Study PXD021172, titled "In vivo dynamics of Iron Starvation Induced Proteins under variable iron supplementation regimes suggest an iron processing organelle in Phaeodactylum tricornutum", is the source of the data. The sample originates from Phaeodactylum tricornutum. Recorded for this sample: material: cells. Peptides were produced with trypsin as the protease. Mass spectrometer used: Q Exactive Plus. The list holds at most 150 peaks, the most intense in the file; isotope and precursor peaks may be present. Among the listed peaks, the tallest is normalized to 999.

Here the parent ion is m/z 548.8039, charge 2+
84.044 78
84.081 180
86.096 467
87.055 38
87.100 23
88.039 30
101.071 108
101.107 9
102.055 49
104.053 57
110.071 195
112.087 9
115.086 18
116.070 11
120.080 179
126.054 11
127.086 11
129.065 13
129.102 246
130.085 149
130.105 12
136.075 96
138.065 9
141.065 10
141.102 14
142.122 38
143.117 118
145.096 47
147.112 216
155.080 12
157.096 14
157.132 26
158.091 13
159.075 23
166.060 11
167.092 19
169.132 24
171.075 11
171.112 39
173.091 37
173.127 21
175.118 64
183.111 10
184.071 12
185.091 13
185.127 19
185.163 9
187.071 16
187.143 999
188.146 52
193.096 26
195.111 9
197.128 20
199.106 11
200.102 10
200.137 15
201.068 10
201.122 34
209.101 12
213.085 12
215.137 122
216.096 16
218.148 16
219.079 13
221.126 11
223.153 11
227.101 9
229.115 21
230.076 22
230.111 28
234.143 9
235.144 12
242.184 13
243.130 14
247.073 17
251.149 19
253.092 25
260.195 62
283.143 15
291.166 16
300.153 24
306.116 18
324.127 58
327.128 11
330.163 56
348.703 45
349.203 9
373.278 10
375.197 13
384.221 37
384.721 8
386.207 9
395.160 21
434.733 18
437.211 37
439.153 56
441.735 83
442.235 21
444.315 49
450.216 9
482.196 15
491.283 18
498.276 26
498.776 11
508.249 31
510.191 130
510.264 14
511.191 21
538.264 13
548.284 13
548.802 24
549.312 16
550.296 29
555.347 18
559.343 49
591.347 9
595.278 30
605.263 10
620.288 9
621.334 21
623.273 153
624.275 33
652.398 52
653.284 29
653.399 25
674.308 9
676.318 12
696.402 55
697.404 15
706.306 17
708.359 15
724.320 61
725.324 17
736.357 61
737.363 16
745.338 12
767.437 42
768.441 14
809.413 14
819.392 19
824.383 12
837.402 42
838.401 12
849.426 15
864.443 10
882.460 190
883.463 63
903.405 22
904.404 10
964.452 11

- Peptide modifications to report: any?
  No reportable modification.

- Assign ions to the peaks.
  84.081 (imm(K-NH3)); 86.096 (imm(L/I)); 87.100 (imm(L/I) iso1); 88.039 (imm(D)); 101.107 (imm(K)); 110.071 (imm(H)); 129.102 (y1-H2O+); 130.085 (y1-NH3+); 130.105 (y1-H2O+ iso1); 147.112 (y1+); 157.132 (internal AL-CO); 159.075 (internal DA-CO); 185.127 (internal AL); 187.071 (internal DA); 187.143 (a2+); 188.146 (a2+ iso1); 197.128 (b2-H2O+); 201.122 (internal ID-CO); 209.101 (internal AH); 215.137 (b2+); 229.115 (internal ID); 242.184 (y2-H2O+); 253.092 (internal HD); 260.195 (y2+); 300.153 (internal IDA); 324.127 (internal DAH); 330.163 (b3+); 348.703 (y6++); 349.203 (y6++ iso1); 373.278 (y3+); 384.221 (y7++); 384.721 (y7++ iso1); 437.211 (internal IDAH); 439.153 (internal DAHD); 441.735 (y8++); 442.235 (y8++ iso1); 444.315 (y4+); 498.276 (y9++); 498.776 (y9++ iso1); 548.802 (precursor++); 559.343 (y5+); 653.284 (b6+); 696.402 (y6+); 697.404 (y6+ iso1); 706.306 (b7-H2O+); 724.320 (b7+); 725.324 (b7+ iso1); 767.437 (y7+); 768.441 (y7+ iso1); 809.413 (a8+); 819.392 (b8-H2O+); 837.402 (b8+); 838.401 (b8+ iso1); 864.443 (y8-H2O+); 882.460 (y8+); 883.463 (y8+ iso1)

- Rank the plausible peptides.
  TIDAHDALLK
Confidence: very high, 99%
Close rivals: nothing close

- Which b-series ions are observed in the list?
  b2, b3, b6, b7 and b8.

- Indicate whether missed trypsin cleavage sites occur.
  None.

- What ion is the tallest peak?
  The ion observed at m/z 187.143 is a2+. It represents the first 2 residues (TI), charge 1+, minus CO.

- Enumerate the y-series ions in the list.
  y1, y2, y3, y4, y5, y6, y7, y8 and y9.